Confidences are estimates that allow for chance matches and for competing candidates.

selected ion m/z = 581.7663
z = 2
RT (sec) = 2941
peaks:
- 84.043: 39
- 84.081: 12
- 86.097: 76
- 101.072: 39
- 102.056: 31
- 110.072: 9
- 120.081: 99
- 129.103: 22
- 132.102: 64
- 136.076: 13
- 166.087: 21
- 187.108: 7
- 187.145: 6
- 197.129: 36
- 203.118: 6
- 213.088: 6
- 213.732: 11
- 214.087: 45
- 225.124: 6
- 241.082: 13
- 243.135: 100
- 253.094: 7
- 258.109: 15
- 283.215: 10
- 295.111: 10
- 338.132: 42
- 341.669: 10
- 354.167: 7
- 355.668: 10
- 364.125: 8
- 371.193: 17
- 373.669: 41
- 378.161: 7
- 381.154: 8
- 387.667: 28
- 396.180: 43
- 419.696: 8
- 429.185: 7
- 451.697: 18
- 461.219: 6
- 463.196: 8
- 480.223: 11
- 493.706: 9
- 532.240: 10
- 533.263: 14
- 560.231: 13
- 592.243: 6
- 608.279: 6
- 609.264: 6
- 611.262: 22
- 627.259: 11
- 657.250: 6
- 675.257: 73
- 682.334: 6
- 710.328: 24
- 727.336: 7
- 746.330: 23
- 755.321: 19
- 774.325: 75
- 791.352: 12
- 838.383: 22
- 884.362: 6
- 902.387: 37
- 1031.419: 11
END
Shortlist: {"FM[Oxidation]QHDVQEL": "99%"}
Modified residues: oxidation on M2
Molecular formula: C50H75N13O17S
Calculated mass: 1161.5125 Da
Mass error: +4.8 ppm
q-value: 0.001
From protein: Ubiquitin carboxyl-terminal hydrolase 7 (USP7, Q93009)
Location: 291-299
Annotated peaks:
| m/z | ion |
|---|---|
| 86.097 | L/I immonium |
| 101.072 | Q immonium |
| 102.056 | E immonium |
| 110.072 | H immonium |
| 120.081 | F immonium |
| 132.102 | y(1) |
| 243.135 | y(2)-H2O |
| 253.094 | int. HD |
| 258.109 | int. QE |
| 295.111 | b(2) |
| 338.132 | b(5)(2+) |
| 371.193 | y(3)-H2O |
| 381.154 | int. QHD |
| 387.667 | b(6)(2+) |
| 451.697 | b(7)(2+) |
| 480.223 | int. QHDV |
| 560.231 | b(4) |
| 611.262 | b(5)-CH4SO |
| 657.250 | b(5)-H2O |
| 675.257 | b(5) |
| 710.328 | b(6)-CH4SO |
| 746.330 | a(6) |
| 774.325 | b(6) |
| 838.383 | b(7)-CH4SO |
| 902.387 | b(7) |
| 1031.419 | b(8) |

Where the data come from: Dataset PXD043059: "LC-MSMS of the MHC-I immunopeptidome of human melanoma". Taxonomy: Homo sapiens. The sample: extract: MHC class I immunoprecipitated peptides. The workflow contained no protease digestion step. MS instrument: orbitrap.